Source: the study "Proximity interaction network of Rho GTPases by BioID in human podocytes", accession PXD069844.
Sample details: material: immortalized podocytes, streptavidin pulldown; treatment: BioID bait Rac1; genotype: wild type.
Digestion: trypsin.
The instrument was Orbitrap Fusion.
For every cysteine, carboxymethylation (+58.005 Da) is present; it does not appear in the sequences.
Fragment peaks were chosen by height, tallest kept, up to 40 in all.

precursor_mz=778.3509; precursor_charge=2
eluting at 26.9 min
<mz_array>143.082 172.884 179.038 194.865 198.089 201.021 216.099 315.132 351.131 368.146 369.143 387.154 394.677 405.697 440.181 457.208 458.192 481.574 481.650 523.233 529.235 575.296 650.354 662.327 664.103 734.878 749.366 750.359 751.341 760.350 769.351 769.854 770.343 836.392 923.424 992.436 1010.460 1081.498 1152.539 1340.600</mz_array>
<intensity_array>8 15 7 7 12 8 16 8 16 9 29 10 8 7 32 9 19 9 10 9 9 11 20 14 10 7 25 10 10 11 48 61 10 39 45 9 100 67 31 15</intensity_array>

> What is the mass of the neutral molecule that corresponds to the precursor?
From (m/z − 1.00728) × 2 we get 1554.687 Da.

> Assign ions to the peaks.
y6 575.296 | y7 +S 662.327 | y8 +S 749.366 | y9 +S 836.392 | y10 +S 923.424 | y11 +S 1010.460 | y12 +A 1081.498 | y13 +A 1152.539 | y15 +ST 1340.600 | b2 +QS 216.099 | y11-H2O 992.436 | b2-H2O 198.089 | b4-NH3 387.154 | b5-H2O 457.208 | b5-NH3 458.192 | b6-NH3 529.235 | precursor-H2O^2 769.351 | precursor-NH3^2 769.854 | internal AA 143.082

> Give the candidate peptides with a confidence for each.
QSSTAASSSSSANSGAR
Probability correct: 99%

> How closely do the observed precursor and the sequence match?
The computed m/z is 778.3508; the error is therefore +0.2 ppm.